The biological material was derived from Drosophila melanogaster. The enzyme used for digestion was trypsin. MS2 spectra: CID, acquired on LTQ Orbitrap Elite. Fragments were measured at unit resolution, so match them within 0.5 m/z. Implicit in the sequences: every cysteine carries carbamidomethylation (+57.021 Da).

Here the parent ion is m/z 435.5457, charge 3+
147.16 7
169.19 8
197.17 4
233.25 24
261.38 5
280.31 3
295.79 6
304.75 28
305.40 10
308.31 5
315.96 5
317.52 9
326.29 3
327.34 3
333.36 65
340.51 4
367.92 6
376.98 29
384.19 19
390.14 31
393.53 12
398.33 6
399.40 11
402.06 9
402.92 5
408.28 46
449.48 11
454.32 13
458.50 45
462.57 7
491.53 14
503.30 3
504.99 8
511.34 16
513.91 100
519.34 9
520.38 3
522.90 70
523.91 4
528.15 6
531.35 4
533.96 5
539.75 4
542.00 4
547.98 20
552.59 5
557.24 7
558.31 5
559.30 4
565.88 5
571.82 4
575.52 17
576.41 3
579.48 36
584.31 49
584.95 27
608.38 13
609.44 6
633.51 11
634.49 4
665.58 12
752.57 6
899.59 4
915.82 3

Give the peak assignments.
* 147.16 = y1
* 454.32 = y4
* 511.34 = y5
* 608.38 = y6
* 304.75 = y6++
* 333.36 = y7++
* 752.57 = y8
* 376.98 = y8++
* 458.50 = y9++
* 522.90 = y10++
* 579.48 = y11++
* 390.14 = b3
* 449.48 = y9-H2O++
* 233.25 = a2
* 609.44 = y6 iso1

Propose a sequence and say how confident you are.
- M[Oxidation]LEYSGPGHGIK - 0.99

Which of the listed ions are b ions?
b3.

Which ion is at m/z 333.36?
The peak at m/z 333.36 is the ion y7++, which here means the last 7 residues (GPGHGIK), charge 2+.